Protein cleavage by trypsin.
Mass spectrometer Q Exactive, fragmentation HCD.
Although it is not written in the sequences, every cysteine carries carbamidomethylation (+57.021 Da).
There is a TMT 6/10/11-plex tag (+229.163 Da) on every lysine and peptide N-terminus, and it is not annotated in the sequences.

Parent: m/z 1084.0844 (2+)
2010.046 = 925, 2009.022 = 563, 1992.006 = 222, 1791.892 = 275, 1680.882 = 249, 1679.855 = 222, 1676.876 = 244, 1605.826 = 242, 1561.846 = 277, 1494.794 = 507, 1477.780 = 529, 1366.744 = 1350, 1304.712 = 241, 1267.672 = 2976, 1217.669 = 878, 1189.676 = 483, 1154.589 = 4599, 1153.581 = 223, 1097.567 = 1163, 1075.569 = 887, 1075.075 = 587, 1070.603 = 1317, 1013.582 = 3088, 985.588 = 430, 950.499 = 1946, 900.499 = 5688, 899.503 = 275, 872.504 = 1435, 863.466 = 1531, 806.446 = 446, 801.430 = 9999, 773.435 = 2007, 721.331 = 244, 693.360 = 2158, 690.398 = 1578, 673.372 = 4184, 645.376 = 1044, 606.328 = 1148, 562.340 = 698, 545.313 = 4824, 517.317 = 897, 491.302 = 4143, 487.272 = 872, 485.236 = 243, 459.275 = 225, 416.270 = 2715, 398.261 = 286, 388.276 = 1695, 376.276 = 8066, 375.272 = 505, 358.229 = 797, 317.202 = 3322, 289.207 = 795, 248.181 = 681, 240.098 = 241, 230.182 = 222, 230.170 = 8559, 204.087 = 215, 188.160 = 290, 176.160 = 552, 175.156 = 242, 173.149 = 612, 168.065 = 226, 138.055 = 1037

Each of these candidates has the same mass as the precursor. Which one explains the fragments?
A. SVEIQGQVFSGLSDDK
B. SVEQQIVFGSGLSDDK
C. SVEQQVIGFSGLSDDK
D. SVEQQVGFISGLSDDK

Answer: C (SVEQQVIGFSGLSDDK).

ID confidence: 99%
Marked peaks:
y1: 376.276
y2: 491.302
y3: 606.328
y4: 693.360
y5: 806.446
y6: 863.466
y7: 950.499
y8: 1097.567
y9: 1154.589
y10: 1267.672
y11: 1366.744
y12: 1494.794
b1: 317.202
b2: 416.270
b3: 545.313
b4: 673.372
b5: 801.430
b6: 900.499
b7: 1013.582
b8: 1070.603
b9: 1217.669
b10: 1304.712
b13: 1561.846
b14: 1676.876
b15: 1791.892
y12-NH3: 1477.780
y13-NH3: 1605.826
b2-H2O: 398.261
a1: 289.207
a2: 388.276
a3: 517.317
a4: 645.376
a5: 773.435
a6: 872.504
a7: 985.588
a9: 1189.676
prec-H2O²⁺: 1075.075
prec-NH3²⁺: 1075.569
int VEQQ: 485.236
tag ion: 230.170